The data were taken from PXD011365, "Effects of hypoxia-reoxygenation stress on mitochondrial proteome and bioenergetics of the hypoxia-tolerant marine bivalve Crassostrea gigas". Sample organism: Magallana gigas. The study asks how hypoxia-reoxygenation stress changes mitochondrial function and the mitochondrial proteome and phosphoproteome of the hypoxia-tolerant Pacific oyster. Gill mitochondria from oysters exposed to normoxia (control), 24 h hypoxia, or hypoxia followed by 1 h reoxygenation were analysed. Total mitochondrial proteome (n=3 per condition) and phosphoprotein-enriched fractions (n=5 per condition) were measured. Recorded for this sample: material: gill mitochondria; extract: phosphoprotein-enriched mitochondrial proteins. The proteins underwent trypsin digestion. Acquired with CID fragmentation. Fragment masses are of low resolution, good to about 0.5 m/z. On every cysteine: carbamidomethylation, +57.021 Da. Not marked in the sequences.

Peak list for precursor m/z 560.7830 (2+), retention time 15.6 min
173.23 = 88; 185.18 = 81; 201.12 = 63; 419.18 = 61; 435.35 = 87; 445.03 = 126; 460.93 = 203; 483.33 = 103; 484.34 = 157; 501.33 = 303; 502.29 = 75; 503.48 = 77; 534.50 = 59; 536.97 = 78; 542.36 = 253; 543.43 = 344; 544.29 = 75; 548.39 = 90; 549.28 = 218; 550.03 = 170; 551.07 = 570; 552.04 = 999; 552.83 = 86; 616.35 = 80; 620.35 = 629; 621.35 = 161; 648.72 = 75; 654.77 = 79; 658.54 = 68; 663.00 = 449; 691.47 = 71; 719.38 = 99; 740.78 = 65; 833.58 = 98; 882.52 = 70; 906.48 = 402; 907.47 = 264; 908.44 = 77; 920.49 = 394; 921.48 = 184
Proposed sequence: SLSNVANSSNK (almost certain)
Mods: none; Monoisotopic mass: 1119.5520 Da; Error: -0.5 ppm; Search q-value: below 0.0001; Precursor neutral mass: 1119.551 Da; Residues whose order the peaks leave open: S1-L2, S8-K11
What each peak is:
| m/z | ion |
|---|---|
| 435.35 | y4 |
| 549.28 | y5 |
| 620.35 | y6 |
| 719.38 | y7 |
| 833.58 | y8 |
| 920.49 | y9 |
| 460.93 | y9 2+ |
| 201.12 | b2 |
| 501.33 | b5 |
| 483.33 | b5-H2O |
| 484.34 | b5-NH3 |
| 173.23 | a2 |
| 552.04 | precursor-H2O 2+ |
| 502.29 | b5 isotope |
| 621.35 | y6 isotope |
| 921.48 | y9 isotope |